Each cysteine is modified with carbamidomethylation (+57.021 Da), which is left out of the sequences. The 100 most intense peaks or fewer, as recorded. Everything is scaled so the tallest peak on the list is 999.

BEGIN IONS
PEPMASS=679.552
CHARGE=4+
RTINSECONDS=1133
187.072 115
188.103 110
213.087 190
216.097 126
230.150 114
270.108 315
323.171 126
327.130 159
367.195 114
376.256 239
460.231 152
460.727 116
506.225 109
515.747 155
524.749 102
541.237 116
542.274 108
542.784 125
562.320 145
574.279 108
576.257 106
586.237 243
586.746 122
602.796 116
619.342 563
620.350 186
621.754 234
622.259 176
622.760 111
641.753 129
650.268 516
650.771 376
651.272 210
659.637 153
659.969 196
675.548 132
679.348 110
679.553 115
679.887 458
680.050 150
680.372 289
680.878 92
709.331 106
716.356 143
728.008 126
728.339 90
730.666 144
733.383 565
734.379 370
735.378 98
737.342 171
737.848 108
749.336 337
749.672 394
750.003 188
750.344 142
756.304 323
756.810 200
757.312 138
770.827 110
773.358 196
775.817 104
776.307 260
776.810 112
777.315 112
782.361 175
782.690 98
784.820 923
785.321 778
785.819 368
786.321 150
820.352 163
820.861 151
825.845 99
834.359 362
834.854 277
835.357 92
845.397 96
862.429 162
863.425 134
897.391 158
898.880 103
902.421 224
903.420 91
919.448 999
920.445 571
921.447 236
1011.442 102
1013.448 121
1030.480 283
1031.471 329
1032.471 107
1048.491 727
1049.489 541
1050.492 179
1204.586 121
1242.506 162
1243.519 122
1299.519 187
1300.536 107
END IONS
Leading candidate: NTMARHADNCAGPDGVEGENGGETKK
Reliability: 99%
Modifications: only the fixed ones; Share of listed intensity explained: 75%; Bonds covered: 17 of 25; From protein: Transcriptional repressor CTCF (CTCF, P49711); Observed mass: 2714.179 Da; Stretches of unproven order: N1-T2, M3-R5, H6-A7, P13-D14, G22-E23, T24-K26
Annotated peaks:
int. AD 187.07
a2 188.10
int. PD 213.09
b2 216.10
int. TK 230.15
int. GPD 270.11
int. GPDG 327.13
y7(2+) 367.20
y3 376.26
y9(2+) 460.23
b9(2+) 506.23
y10-H2O(2+) 515.75
y10(2+) 524.75
y5 562.32
b5 574.28
b10(2+) 586.24
y12(2+) 602.80
y6 619.34
y6 iso1 620.35
b11(2+) 621.75
b11(2+) iso1 622.26
b11(2+) iso2 622.76
b12-NH3(2+) 641.75
b12(2+) 650.27
b12(2+) iso1 650.77
b12(2+) iso2 651.27
precursor(4+) 679.55
y7-NH3 716.36
y7 733.38
y15(2+) 737.34
y15(2+) iso1 737.85
b14(2+) 756.30
b14(2+) iso1 756.81
b14(2+) iso2 757.31
b15-H2O(2+) 775.82
b15-NH3(2+) 776.31
b15-NH3(2+) iso1 776.81
b15-NH3(2+) iso2 777.32
b7 782.36
b15(2+) 784.82
b15(2+) iso1 785.32
b15(2+) iso2 785.82
b15(2+) iso3 786.32
b16-NH3(2+) 825.85
b16(2+) 834.36
b16(2+) iso1 834.85
b16(2+) iso2 835.36
y8-NH3 845.40
y8 862.43
y8 iso1 863.43
b8 897.39
b17(2+) 898.88
y9-NH3 902.42
y9-NH3 iso1 903.42
y9 919.45
y9 iso1 920.45
y9 iso2 921.45
b9 1011.44
y10-H2O 1030.48
y10-NH3 1031.47
y10-NH3 iso1 1032.47
y10 1048.49
y10 iso1 1049.49
y10 iso2 1050.49
y12 1204.59
b11 1242.51
b11 iso1 1243.52
b12 1299.52

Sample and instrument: The sample material stems from Homo sapiens. Sample details: strain: U2OS; treatment: hydroxyurea; time: 24 h; extract: His10-SUMO-2 conjugate purification (denaturing). Protein cleavage by trypsin. The fragments were produced by HCD.